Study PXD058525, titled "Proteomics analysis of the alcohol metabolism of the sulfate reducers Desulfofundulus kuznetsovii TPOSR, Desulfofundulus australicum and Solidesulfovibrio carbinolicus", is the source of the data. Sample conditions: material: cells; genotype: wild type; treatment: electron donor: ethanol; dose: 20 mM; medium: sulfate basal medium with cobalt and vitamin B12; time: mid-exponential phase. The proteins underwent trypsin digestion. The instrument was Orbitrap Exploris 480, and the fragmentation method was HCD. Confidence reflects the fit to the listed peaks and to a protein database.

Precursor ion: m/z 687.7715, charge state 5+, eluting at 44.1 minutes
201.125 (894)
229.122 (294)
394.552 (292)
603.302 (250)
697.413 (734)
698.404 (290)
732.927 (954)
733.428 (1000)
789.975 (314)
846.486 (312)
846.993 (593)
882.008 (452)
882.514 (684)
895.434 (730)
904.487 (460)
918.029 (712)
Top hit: DLAELRPFLDGQDMAANLAASVAAIRDKGIHR
Reliability: 60%
Neutral mass: 3433.821 Da
Fragment matches: [(201.125, "a2"), (229.122, "b2"), (697.413, "y13^2"), (732.927, "y14^2"), (733.428, "y14^2 13C"), (846.486, "y16^2"), (846.993, "y16^2 13C"), (882.008, "y17^2"), (882.514, "y17^2 13C")]